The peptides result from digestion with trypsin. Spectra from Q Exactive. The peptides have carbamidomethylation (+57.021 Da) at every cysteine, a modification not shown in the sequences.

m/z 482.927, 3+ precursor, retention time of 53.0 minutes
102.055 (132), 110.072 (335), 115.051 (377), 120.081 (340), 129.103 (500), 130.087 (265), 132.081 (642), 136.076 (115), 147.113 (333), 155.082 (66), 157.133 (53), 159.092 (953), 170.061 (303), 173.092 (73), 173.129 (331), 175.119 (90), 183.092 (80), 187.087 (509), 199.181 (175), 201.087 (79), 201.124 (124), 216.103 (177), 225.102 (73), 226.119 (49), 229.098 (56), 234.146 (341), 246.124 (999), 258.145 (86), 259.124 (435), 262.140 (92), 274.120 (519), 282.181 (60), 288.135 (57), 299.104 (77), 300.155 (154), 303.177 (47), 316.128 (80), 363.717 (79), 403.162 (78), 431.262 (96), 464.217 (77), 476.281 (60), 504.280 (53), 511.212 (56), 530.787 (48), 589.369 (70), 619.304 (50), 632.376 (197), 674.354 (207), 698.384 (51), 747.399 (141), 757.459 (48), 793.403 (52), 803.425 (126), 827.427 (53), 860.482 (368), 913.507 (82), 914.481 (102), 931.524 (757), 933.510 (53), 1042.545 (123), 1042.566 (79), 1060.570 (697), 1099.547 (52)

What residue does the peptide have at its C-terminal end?
Lysine (K)

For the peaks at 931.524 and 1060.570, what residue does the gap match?
For a gap of 129.046, the match is glutamate (E), with residue mass 129.043.

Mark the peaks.
147.113 y1 +K, 234.146 y2 +S, 632.376 y5 +RLE, 747.399 y6 +D, 860.482 y7 +L, 931.524 y8 +A, 1060.570 y9 +E, 530.787 y9^2, 201.124 b2 +IS, 129.103 y1-H2O, 130.087 y1-NH3, 173.092 y3-H2O^2, 913.507 y8-H2O, 1042.545 y9-H2O, 173.129 a2, 300.155 int(ALD), 403.162 int(SWE), 102.055 imm. E, 159.092 imm. W

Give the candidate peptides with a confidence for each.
{"ISWEALDRLESK": "confident"}